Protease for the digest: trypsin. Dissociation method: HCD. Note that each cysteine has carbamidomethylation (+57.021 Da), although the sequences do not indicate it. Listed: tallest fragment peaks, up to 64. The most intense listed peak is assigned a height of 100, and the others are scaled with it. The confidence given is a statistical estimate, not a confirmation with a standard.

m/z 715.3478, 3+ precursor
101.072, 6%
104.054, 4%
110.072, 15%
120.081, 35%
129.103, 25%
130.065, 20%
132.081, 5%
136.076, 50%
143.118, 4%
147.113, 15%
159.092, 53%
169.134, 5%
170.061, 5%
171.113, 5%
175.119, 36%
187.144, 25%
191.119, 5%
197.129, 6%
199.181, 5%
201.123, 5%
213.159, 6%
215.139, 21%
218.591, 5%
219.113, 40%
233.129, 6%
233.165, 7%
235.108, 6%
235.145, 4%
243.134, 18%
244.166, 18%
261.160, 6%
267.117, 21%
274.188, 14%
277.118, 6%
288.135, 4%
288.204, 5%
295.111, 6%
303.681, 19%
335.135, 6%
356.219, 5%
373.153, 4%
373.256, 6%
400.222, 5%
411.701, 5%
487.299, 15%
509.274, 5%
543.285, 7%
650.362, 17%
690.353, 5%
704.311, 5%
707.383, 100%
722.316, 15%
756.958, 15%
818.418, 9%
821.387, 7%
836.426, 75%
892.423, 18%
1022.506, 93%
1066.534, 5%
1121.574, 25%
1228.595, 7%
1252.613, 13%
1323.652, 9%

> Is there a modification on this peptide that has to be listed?
No modifications to list.

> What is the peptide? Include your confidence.
YMSSGPVVAMVWEGYNVVR
P(correct): 0.99

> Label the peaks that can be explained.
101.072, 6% ?
104.054, 4% imm M
110.072, 15% ?
120.081, 35% ?
129.103, 25% ?
130.065, 20% ?
132.081, 5% ?
136.076, 50% imm Y
143.118, 4% int VA-CO
147.113, 15% ?
159.092, 53% imm W
169.134, 5% int PV-CO
170.061, 5% ?
171.113, 5% int VA
175.119, 36% y1+
187.144, 25% ?
191.119, 5% ?
197.129, 6% int PV
199.181, 5% ?
201.123, 5% ?
213.159, 6% ?
215.139, 21% ?
218.591, 5% ?
219.113, 40% ?
233.129, 6% ?
233.165, 7% ?
235.108, 6% ?
235.145, 4% ?
243.134, 18% ?
244.166, 18% ?
261.160, 6% ?
267.117, 21% a2+
274.188, 14% y2+
277.118, 6% ?
288.135, 4% ?
288.204, 5% ?
295.111, 6% b2+
303.681, 19% ?
335.135, 6% int GYN
356.219, 5% ?
373.153, 4% int WEG
373.256, 6% y3+
400.222, 5% ?
411.701, 5% ?
487.299, 15% y4+
509.274, 5% ?
543.285, 7% ?
650.362, 17% y5+
690.353, 5% y6-NH3+
704.311, 5% b7-H2O+
707.383, 100% y6+
722.316, 15% b7+
756.958, 15% ?
818.418, 9% y7-H2O+
821.387, 7% b8+
836.426, 75% y7+
892.423, 18% b9+
1022.506, 93% y8+
1066.534, 5% ?
1121.574, 25% y9+
1228.595, 7% ?
1252.613, 13% y10+
1323.652, 9% y11+